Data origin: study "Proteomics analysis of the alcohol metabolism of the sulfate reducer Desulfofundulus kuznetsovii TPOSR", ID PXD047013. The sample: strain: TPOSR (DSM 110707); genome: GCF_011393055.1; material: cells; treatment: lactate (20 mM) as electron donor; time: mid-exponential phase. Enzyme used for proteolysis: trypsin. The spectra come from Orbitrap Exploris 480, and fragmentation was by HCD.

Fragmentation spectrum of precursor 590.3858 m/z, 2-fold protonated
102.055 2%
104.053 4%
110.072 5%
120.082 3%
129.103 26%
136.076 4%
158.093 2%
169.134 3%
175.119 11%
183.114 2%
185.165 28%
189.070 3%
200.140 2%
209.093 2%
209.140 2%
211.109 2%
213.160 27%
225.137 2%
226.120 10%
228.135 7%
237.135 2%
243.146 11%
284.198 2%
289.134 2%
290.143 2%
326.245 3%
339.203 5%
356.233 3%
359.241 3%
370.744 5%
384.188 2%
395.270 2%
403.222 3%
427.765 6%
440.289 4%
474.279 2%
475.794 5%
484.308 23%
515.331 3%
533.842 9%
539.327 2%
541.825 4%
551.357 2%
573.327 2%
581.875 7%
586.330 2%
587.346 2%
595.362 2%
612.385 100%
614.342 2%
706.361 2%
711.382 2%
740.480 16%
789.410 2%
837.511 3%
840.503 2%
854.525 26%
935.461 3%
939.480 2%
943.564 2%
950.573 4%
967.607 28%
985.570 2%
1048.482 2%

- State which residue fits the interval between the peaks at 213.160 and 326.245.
  Taking the difference yields 113.085, in agreement with leucine or isoleucine (L/I), residue mass 113.084.

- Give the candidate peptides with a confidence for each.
  LVLNKPGVLAR
Match confidence: 0.99

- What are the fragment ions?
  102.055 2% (?)
104.053 4% (?)
110.072 5% (?)
120.082 3% (?)
129.103 26% (?)
136.076 4% (?)
158.093 2% (y1-NH3)
169.134 3% (?)
175.119 11% (y1)
183.114 2% (?)
185.165 28% (a2)
189.070 3% (?)
200.140 2% (int(LN-CO))
209.093 2% (?)
209.140 2% (?)
211.109 2% (?)
213.160 27% (b2)
225.137 2% (?)
226.120 10% (?)
228.135 7% (int(LN))
237.135 2% (?)
243.146 11% (int(NK))
284.198 2% (int(VLA))
289.134 2% (?)
290.143 2% (?)
326.245 3% (b3)
339.203 5% (?)
356.233 3% (int(LNK))
359.241 3% (y3)
370.744 5% (y7++)
384.188 2% (?)
395.270 2% (?)
403.222 3% (?)
427.765 6% (y8++)
440.289 4% (b4)
474.279 2% (?)
475.794 5% (y9-NH3++)
484.308 23% (y9++)
515.331 3% (y5)
533.842 9% (y10++)
539.327 2% (?)
541.825 4% (?)
551.357 2% (b5-NH3)
573.327 2% (?)
581.875 7% (precursor-NH3++)
586.330 2% (?)
587.346 2% (?)
595.362 2% (y6-NH3)
612.385 100% (y6)
614.342 2% (?)
706.361 2% (?)
711.382 2% (?)
740.480 16% (y7)
789.410 2% (?)
837.511 3% (?)
840.503 2% (?)
854.525 26% (y8)
935.461 3% (?)
939.480 2% (?)
943.564 2% (?)
950.573 4% (y9-NH3)
967.607 28% (y9)
985.570 2% (?)
1048.482 2% (?)

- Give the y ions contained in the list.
  y1, y3, y5, y6, y7, y8, y9 and y10.

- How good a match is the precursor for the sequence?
  +6.0 ppm, based on a calculated m/z of 590.3822.

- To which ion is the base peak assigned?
  Peak at m/z 612.385, assigned y6: the last 6 residues (PGVLAR), charge 1+.

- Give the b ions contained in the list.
  b2, b3 and b4.